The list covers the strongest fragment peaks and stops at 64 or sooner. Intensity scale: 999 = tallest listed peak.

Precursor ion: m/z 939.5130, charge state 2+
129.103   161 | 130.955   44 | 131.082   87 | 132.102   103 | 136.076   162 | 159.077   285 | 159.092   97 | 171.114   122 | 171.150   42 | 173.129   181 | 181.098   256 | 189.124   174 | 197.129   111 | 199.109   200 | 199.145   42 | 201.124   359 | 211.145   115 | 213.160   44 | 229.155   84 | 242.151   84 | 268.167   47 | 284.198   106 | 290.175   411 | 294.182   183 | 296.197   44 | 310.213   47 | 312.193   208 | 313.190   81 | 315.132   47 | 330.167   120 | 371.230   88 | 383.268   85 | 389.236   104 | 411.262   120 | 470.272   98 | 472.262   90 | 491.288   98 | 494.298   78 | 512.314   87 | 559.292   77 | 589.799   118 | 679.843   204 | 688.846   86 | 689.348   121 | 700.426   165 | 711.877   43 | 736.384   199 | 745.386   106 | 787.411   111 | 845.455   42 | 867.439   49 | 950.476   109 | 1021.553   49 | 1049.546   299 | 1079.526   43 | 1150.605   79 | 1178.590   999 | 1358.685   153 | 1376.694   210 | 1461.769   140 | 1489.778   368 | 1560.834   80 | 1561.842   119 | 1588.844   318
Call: VVDRPGYYVEPTIVTGL (confidence 99%)
Formula: C87H136N20O26; Share of listed intensity explained: 75%; Bond coverage: 11 of 16; Precursor neutral mass: 1877.011 Da; Termini: one end was not made by the enzyme; Residues whose order the peaks leave open: D3-R4, P5-Y7, P11-T12
Assignments: b10 = 1178.59, y3 = 290.18, b13 = 1489.78, int. VT = 201.12, b14 = 1588.84, b9 = 1049.55, int. TG = 159.08, int. PT-H2O = 181.10, b12 = 1376.69, int. PTI = 312.19, b12-H2O++ = 679.84, int. PT = 199.11, b13-H2O++ = 736.38, int. PTI-H2O = 294.18, int. VT-CO = 173.13, y2 = 189.12, y7 = 700.43, imm Y = 136.08, b12-H2O = 1358.69, y2-H2O = 171.11, b12++ M+1 = 689.35, int. PTIV = 411.26, b10++ = 589.80, b7 = 787.41, b8 = 950.48, b13++ = 745.39, y4 = 389.24, y1 = 132.10, b4 = 470.27, y4-H2O = 371.23, int. TG-CO = 131.08, b12++ = 688.85, a9 = 1021.55, int. IV = 213.16, b2 = 199.15, b15++ = 845.46, a2 = 171.15

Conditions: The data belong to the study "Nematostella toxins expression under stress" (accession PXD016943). Organism(s): Nematostella vectensis. Digest: trypsin. The fragmentation method was HCD, and the measurements were made on Q Exactive.